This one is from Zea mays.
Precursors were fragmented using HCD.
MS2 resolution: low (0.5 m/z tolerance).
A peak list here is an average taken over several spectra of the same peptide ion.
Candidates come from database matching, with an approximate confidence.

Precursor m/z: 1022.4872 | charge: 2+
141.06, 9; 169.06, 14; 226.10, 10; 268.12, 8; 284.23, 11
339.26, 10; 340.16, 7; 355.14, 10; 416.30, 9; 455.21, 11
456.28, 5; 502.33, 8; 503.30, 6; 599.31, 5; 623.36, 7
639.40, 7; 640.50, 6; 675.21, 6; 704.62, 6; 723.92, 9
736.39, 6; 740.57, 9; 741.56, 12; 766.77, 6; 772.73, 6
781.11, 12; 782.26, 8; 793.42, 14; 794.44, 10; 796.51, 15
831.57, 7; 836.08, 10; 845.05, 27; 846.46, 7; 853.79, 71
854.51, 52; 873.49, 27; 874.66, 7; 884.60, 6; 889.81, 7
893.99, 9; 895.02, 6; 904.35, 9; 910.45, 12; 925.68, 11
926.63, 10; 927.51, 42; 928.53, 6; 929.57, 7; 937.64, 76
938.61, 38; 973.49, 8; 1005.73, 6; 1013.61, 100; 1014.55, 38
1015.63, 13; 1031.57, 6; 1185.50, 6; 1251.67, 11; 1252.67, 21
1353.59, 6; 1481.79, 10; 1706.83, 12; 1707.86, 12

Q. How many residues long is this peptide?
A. The peptide has 18 residues.

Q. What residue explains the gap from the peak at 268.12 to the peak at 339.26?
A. Delta = 71.14; match: alanine (A) (residue mass 71.04).

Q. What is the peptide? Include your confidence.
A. VAPAPQNDGYQYTHFAHK (prob. 0.99)

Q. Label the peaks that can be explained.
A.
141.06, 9 n/a; 169.06, 14 n/a; 226.10, 10 n/a; 268.12, 8 b3; 284.23, 11 y2
339.26, 10 b4; 340.16, 7 n/a; 355.14, 10 y3; 416.30, 9 n/a; 455.21, 11 n/a
456.28, 5 n/a; 502.33, 8 y4; 503.30, 6 n/a; 599.31, 5 n/a; 623.36, 7 n/a
639.40, 7 y5; 640.50, 6 n/a; 675.21, 6 n/a; 704.62, 6 n/a; 723.92, 9 n/a
736.39, 6 n/a; 740.57, 9 y6; 741.56, 12 n/a; 766.77, 6 n/a; 772.73, 6 n/a
781.11, 12 n/a; 782.26, 8 n/a; 793.42, 14 b8; 794.44, 10 n/a; 796.51, 15 n/a
831.57, 7 n/a; 836.08, 10 n/a; 845.05, 27 n/a; 846.46, 7 n/a; 853.79, 71 y14(2+)
854.51, 52 n/a; 873.49, 27 n/a; 874.66, 7 n/a; 884.60, 6 n/a; 889.81, 7 n/a
893.99, 9 n/a; 895.02, 6 n/a; 904.35, 9 n/a; 910.45, 12 n/a; 925.68, 11 n/a
926.63, 10 n/a; 927.51, 42 n/a; 928.53, 6 n/a; 929.57, 7 n/a; 937.64, 76 y16(2+)
938.61, 38 n/a; 973.49, 8 n/a; 1005.73, 6 n/a; 1013.61, 100 n/a; 1014.55, 38 n/a
1015.63, 13 n/a; 1031.57, 6 y8; 1185.50, 6 n/a; 1251.67, 11 y10; 1252.67, 21 n/a
1353.59, 6 n/a; 1481.79, 10 n/a; 1706.83, 12 n/a; 1707.86, 12 n/a

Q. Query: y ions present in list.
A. y2, y3, y4, y5, y6, y8, y10, y14 and y16.

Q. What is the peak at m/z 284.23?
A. The identity of the m/z 284.23 peak is y2: the last 2 residues (HK), charge 1+.

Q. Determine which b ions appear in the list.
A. b3, b4 and b8.